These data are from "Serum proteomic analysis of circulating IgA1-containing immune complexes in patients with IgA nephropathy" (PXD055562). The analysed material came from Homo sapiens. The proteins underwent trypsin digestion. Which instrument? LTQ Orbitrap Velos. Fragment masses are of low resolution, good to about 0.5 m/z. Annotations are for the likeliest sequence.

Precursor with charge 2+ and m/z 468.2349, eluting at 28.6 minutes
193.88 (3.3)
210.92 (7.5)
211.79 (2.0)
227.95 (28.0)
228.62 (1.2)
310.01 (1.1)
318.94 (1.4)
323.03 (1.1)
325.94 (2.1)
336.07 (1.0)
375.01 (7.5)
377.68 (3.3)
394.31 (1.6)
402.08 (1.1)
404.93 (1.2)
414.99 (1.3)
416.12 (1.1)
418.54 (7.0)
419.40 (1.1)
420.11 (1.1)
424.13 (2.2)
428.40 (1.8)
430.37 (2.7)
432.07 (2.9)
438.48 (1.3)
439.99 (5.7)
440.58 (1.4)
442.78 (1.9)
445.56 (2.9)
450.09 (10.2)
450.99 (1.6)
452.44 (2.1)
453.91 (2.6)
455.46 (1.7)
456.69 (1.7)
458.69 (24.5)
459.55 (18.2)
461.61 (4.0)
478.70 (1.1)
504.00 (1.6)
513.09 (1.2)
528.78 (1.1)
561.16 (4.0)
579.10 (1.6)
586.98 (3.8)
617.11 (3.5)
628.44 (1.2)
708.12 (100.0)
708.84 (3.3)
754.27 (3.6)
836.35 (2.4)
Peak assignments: b2-NH3 210.92 | b2 227.95 | b3 375.01 | y6²⁺ 418.54 | y3 432.07 | y4 561.16 | b5 617.11 | y5 708.12 | b6 754.27 | y6 836.35
Assignment: VQFELHY (almost certain)
Modifications: none
Error: +0.4 ppm
Matched intensity: 57%
Bond coverage: 6 of 6
Protein match: Inter-alpha-trypsin inhibitor heavy chain H2 (ITIH2, P19823)
Protein positions: 177-183
Precursor neutral mass: 934.455 Da
Order not fixed by the main ion series: none